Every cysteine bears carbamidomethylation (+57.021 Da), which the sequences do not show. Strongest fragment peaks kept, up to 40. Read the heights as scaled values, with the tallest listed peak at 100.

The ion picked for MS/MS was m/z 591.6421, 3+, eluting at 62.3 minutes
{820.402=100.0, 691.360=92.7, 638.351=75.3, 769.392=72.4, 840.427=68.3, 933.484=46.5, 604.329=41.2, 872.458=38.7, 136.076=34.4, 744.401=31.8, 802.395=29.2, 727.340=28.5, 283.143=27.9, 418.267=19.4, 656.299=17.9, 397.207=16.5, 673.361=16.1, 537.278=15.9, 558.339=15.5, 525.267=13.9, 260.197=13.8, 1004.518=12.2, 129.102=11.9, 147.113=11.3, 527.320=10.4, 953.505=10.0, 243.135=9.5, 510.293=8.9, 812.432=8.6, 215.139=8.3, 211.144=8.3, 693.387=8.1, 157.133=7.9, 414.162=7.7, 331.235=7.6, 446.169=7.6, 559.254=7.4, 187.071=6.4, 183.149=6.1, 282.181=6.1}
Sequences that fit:
#1 IPIADQMAIESGESALK [high, 99%]
PTMs: none
Molecular formula: C76H129N19O27S
Calculated monoisotopic mass: 1771.9026 Da
Precursor error: +1.1 ppm
Matched intensity: 73%
Bond coverage: 12 of 16
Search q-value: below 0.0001
Protein: Phosphoribosylaminoimidazole carboxylase (SMACR_02914, A0A8S9A0F3)
Protein's organism: Sordaria macrospora
Observed mass: 1771.904 Da
Explained peaks: 820.402 -> y8, 691.360 -> y7, 638.351 -> b6, 769.392 -> b7, 840.427 -> b8, 933.484 -> y9, 604.329 -> y6, 802.395 -> y8-H2O, 418.267 -> y4, 397.207 -> int. PIAD, 525.267 -> int. PIADQ, 260.197 -> y2, 1004.518 -> y10, 129.102 -> y1-H2O, 147.113 -> y1, 953.505 -> b9, 243.135 -> int. IE, 510.293 -> b5, 812.432 -> a8, 215.139 -> int. IE-CO, 211.144 -> b2, 331.235 -> y3, 446.169 -> int. ADQM, 187.071 -> int. AD, 183.149 -> a2, 282.181 -> int. PIA
Apparently also in the isolation window: FYQADGNVLR/2 at m/z 591.80, with 558.339 -> y5, 673.361 -> y6, 744.401 -> y7, 872.458 -> y8

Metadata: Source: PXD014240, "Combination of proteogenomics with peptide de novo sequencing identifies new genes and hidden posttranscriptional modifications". This one is from Sordaria macrospora. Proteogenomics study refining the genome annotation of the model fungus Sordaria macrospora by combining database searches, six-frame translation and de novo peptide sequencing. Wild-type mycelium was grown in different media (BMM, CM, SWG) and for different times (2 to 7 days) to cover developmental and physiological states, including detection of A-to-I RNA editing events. Proteolysis: trypsin.